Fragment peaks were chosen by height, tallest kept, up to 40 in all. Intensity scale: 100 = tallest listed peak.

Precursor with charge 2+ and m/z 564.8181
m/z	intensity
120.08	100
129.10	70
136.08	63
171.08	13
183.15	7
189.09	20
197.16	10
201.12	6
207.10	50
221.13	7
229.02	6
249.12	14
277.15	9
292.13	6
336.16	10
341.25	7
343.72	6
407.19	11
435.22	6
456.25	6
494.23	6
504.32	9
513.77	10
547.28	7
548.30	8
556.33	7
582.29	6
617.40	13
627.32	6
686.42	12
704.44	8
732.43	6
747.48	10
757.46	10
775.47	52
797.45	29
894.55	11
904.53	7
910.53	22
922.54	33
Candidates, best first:
- KVLYLSAFTS (prob. 0.99)
Elemental formula: C54H85N11O15
Monoisotopic mass: 1127.6227 Da
Bonds covered: 6 of 9
Precursor neutral mass: 1127.622 Da
Fragment annotation: 120.08 [immonium F], 136.08 [immonium Y], 775.47 [b7+], 207.10 [y2+], 922.54 [b8+], 189.09 [y2-H2O+], 249.12 [internal-FT], 617.40 [b5+], 686.42 [b6-H2O+], 407.19 [y4-H2O+], 894.55 [a8+], 336.16 [y3-H2O+], 757.46 [b7-H2O+], 747.48 [a7+], 277.15 [internal-LY], 504.32 [b4+], 704.44 [b6+], 341.25 [b3+], 904.53 [b8-H2O+], 221.13 [internal-FT-CO], 494.23 [y5-H2O+], 435.22 [internal-YLSA], 201.12 [internal-LS], 343.72 [b6-H2O++]

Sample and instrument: The analysed material came from Homo sapiens. Sample conditions: material: frontal cortex; clinical group: Alzheimer's disease. The proteins were cleaved with Lys-N. Note that the data were acquired on Orbitrap Eclipse with HCD fragmentation.